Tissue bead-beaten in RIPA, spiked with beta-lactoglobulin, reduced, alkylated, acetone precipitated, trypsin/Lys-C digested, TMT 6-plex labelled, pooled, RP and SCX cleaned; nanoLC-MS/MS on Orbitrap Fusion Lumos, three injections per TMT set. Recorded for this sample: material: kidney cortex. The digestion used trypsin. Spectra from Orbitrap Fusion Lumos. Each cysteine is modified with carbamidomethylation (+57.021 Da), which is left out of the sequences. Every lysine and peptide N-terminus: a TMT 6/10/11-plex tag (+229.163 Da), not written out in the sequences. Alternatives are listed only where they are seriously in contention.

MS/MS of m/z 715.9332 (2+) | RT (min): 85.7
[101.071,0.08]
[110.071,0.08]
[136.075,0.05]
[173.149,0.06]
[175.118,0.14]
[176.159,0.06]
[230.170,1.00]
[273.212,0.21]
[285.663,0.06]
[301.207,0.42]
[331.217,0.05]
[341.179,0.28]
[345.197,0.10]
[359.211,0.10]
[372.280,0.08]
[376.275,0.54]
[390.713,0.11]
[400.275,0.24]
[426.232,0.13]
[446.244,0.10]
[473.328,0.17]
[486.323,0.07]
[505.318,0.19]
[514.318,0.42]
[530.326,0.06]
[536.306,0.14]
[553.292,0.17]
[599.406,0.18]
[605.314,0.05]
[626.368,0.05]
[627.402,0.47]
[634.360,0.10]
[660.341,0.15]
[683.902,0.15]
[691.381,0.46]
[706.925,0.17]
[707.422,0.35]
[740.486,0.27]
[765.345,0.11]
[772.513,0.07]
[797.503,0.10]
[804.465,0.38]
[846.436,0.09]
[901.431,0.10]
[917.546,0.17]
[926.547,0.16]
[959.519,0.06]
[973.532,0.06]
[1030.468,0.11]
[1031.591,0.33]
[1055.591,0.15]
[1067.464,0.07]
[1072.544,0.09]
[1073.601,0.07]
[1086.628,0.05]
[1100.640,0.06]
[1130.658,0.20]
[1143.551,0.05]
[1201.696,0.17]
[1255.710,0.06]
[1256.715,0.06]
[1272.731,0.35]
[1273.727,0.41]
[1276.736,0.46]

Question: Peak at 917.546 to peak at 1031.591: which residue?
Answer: The gap is 114.045, which matches asparagine (N), residue mass 114.043.

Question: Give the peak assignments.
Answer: cleaved tag at 230.170; a1 at 273.212; b1 at 301.207; a2 at 372.280; y1 at 376.275; b2 at 400.275; a3 at 486.323; y2 at 505.318; b3 at 514.318; a4 at 599.406; b4 at 627.402; y3 at 634.360; y4 at 691.381; precursor-H2O^2 at 706.925; precursor-NH3^2 at 707.422; b5 at 740.486; b6 at 797.503; y5 at 804.465; y6 at 917.546; b7 at 926.547; y7 at 1031.591; b8 at 1055.591; y8 at 1130.658

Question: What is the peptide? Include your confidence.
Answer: AVNLLGEEK (near certain)

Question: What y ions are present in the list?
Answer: y1, y2, y3, y4, y5, y6, y7 and y8.

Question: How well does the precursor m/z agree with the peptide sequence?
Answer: The computed m/z is 715.9346; the error is therefore -1.9 ppm.

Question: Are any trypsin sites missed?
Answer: Count: 0.

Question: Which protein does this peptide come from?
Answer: Receptor expression-enhancing protein (REEP5, A0ABI7Z4J3), residues 210 to 218.